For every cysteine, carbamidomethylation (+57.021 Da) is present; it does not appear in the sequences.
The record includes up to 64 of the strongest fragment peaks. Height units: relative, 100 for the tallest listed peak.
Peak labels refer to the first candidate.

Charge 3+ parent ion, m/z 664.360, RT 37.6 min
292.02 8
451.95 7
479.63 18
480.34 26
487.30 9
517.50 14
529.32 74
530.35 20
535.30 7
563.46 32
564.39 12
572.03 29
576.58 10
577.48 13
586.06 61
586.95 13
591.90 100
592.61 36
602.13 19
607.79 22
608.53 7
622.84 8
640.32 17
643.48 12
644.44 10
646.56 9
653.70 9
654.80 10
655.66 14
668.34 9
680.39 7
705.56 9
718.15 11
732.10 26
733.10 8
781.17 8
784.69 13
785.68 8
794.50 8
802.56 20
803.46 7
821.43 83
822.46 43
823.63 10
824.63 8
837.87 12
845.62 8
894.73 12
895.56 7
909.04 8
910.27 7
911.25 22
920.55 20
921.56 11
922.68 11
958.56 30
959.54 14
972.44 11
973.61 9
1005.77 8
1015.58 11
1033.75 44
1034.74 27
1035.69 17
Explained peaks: y4 = 529.32, y6 = 821.43, y7 = 958.56, y13^2 = 784.69, y15^2 = 911.25, b7 = 705.56, b9 = 920.55, b10 = 1033.75, b10^2 = 517.50, b11^2 = 586.06, b13^2 = 732.10, b16^2 = 909.04, y5-H2O = 640.32, b9-H2O^2 = 451.95, y4+i = 530.35, y6+i = 822.46, b9+i = 921.56, y7+i = 959.54, b10+i = 1034.74
Proposed sequence: GIPRPAITNLHYEPAWR
Confidence: 99%
Other candidates: n/a
Formula: C92H139N27O23 | Theoretical neutral mass: 1990.0537 Da | Intensity explained: 46% | Cleavages seen: 8 of 16 | Protein match: Uncharacterized protein (Tb08.5H5.480, Q57UJ2) | Protein positions: 149-165 | Neutral mass: 1990.058 Da | Residues the ladder does not order: G1-I2, P3-R4, P5-I7, T8-N9, Y12-E13, P14-W16

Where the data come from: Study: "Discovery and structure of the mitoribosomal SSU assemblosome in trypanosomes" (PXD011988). This one is from Trypanosoma brucei brucei TREU927. Reduction (TCEP), alkylation (iodoacetamide), Lys-C and trypsin digestion, Sep-Pak tC18 cleanup; LC-MS/MS on LTQ Orbitrap Elite, 120,000 resolution MS1, ion trap fragmentation. Sample details: strain: TREU927; material: affinity-purified mitoribosomal small subunit assembly intermediate. The proteins underwent trypsin digestion. The measurements were made on LTQ Orbitrap Elite. Fragments were measured at unit resolution, so match them within 0.5 m/z.